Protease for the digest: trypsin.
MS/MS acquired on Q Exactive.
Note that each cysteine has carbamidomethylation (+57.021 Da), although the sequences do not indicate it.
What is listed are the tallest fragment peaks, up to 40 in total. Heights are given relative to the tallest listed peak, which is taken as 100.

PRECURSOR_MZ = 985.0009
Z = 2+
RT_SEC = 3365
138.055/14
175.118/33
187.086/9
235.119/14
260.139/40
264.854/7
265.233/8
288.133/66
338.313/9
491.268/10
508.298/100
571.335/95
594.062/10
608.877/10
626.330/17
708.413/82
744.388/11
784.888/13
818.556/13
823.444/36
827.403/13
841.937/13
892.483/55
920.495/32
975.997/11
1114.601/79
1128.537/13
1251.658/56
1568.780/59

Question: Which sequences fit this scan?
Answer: TWISTEHKYDTVPHVR [0.99]

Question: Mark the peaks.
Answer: 175.118: y1+, 235.119: int(PH), 260.139: a2+, 288.133: b2+, 491.268: y4-NH3+, 508.298: y4+, 626.330: y10++, 708.413: y6+, 784.888: y13++, 823.444: y7+, 975.997: precursor-H2O++, 1114.601: y9+, 1128.537: b9-H2O+, 1251.658: y10+, 1568.780: y13+

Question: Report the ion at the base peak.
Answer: m/z 508.298 is due to y4+, that is, the last 4 residues (PHVR), charge 1+.

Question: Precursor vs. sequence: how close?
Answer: Theory gives m/z 985.0000; the error is then +1.0 ppm.